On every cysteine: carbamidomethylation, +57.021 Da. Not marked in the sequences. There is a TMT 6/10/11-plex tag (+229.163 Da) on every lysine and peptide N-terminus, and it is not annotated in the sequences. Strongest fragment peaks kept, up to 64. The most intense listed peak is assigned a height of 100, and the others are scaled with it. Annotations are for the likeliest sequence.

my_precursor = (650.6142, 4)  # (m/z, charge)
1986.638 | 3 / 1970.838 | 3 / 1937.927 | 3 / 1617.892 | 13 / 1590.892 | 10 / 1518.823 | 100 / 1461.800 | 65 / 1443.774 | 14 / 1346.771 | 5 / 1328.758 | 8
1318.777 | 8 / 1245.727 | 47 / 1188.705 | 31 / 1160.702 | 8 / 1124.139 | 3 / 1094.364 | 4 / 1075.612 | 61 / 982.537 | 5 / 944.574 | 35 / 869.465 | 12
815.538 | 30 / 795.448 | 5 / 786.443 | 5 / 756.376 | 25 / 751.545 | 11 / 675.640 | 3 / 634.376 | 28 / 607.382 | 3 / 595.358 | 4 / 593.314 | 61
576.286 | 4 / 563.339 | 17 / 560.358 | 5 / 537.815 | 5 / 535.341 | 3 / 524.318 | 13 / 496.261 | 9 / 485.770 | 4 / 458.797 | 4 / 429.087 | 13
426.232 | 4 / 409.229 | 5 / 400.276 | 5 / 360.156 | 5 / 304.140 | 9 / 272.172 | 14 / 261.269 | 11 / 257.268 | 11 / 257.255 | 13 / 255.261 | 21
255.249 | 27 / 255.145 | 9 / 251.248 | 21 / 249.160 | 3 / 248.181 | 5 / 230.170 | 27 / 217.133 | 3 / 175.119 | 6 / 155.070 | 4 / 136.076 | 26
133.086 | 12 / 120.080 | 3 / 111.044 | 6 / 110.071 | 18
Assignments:
b10	1518.823
b9	1461.800
b5	1075.612
y5	593.314
b7	1245.727
b4	944.574
b6	1188.705
b3	815.538
cleaved tag	230.170
Y immonium	136.076
y6	756.376
H immonium	110.071
y2	272.172
b11	1617.892
y7	869.465
y4	496.261
y2-NH3	255.145
a6	1160.702
b8-H2O	1328.758
a8	1318.777
y1	175.119
y3	409.229
y8	982.537
b8	1346.771
y7-H2O++	426.232
y5-NH3	576.286
Hits:
1. KLDEMLGTDGVLLYPSHPR 0.99
Modifications: only the fixed ones; Formula: C111[13C]8H193N27[15N]2O33S; Calculated mass: 2598.4245 Da; Precursor error: +1.2 ppm; Bonds covered: 16 of 18; Source protein: Fatty acid amide hydrolase 2b (A0A3Q2D1K6); Protein positions: 434-452; Neutral mass: 2598.428 Da; Order not shown by the fragments: K1-D3

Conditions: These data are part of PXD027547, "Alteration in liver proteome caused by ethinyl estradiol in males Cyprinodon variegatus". Derived from Cyprinodon variegatus. Experimental condition: run type: fraction series; material: liver; sex: male; TMT mix: 5 ethinyl estradiol 100 ng/L pools and 5 solvent control (DMSO) pools; time: 7 days exposure. enzyme=trypsin. Instrument used: LTQ Orbitrap Elite.